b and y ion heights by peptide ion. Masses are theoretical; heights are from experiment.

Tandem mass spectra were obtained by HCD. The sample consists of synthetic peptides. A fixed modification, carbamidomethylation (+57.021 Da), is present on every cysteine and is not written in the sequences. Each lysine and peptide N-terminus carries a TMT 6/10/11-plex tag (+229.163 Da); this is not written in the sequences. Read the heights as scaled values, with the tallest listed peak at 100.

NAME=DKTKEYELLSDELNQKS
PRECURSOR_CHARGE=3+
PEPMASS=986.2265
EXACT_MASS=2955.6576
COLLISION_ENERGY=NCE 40
M/Z,I,assignment
345.197,24,b1
463.308,45,y2
580.884,10,b4++
591.366,32,y3
645.405,40,b5++
688.385,8,y10++
702.455,11,b2
705.409,37,y4
726.937,23,b6++
791.458,100,b7++
803.503,8,b3
818.493,17,y5
848.000,36,b8++
904.542,20,b9++
947.536,27,y6
1005.572,45,b11++
1062.563,11,y7
1070.093,22,b12++
1126.635,5,b13++
1149.595,22,y8
1183.656,5,b14++
1262.679,8,y9
1289.803,3,b5
1375.763,6,y10

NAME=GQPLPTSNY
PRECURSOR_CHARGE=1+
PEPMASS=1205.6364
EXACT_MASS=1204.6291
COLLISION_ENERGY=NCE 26
M/Z,I,assignment
287.192,2,b1
415.250,36,b2
512.303,6,b3
581.257,24,y5
625.387,100,b4
694.341,1,y6
722.440,2,b5
791.393,29,y7
823.488,14,b6
910.520,13,b7
919.452,3,y8
1024.562,20,b8

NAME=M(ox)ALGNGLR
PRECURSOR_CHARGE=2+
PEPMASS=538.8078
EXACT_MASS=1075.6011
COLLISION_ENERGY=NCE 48
M/Z,I,assignment
175.119,100,y1
288.203,3,y2
345.224,16,y3
377.206,5,b1
448.243,7,b2
459.267,5,y4
516.289,11,y5
561.327,4,b3
618.348,3,b4
629.373,9,y6
700.410,31,y7
732.391,3,b5
789.413,2,b6

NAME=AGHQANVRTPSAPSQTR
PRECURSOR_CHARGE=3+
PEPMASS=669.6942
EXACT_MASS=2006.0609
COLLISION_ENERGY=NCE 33
M/Z,I,assignment
175.119,72,y1
248.147,4,b3++
276.167,8,y2
301.207,24,b1
312.177,56,b4++
347.695,28,b5++
358.229,24,b2
404.225,4,y3
404.717,56,b6++
422.220,4,y8++
454.251,16,b7++
491.257,4,y4
495.288,52,b3
532.302,28,b8++
582.825,12,b9++
588.310,36,y5
600.328,8,y11++
623.346,24,b4
657.350,8,y12++
659.347,16,y6
674.868,24,b11++
692.868,8,y13++
694.383,12,b5
710.386,48,b12++
746.379,20,y7
756.898,12,y14++
802.429,20,b14++
808.426,20,b6
825.427,16,y15++
843.432,100,y8
853.938,24,y16++
866.458,16,b15++
907.495,16,b7
916.982,28,b16++
944.480,36,y9

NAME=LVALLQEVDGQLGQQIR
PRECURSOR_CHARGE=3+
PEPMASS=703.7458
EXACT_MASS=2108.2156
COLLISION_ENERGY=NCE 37
M/Z,I,assignment
175.119,14,y1
288.203,6,y2
343.254,8,b1
416.262,6,y3
442.323,11,b2
513.360,41,b3
544.320,5,y4
601.342,46,y5
626.444,100,b4
714.426,23,y6
739.528,48,b5
842.484,6,y7
867.586,20,b6
899.506,33,y8
996.629,19,b7
1014.533,35,y9
1113.601,12,y10
1210.724,2,b9
1242.644,9,y11
1267.746,1,b10
1370.702,1,y12

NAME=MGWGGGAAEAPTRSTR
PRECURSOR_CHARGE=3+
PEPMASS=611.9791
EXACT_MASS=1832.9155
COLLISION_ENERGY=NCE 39
M/Z,I,assignment
175.119,33,y1
276.167,6,y2
359.204,8,y6++
361.211,17,b1
363.199,11,y3
394.722,100,y7++
418.232,11,b2
494.762,6,y9++
530.281,3,y10++
558.791,3,y11++
587.302,6,y12++
604.311,14,b3
615.813,14,y13++
661.333,8,b4
708.853,6,y14++
717.400,8,y6
718.354,6,b5
737.363,31,y15++
775.376,39,b6
788.437,6,y7
830.409,11,b15++
846.413,31,b7
917.450,19,b8
1046.493,17,b9
1117.530,3,b10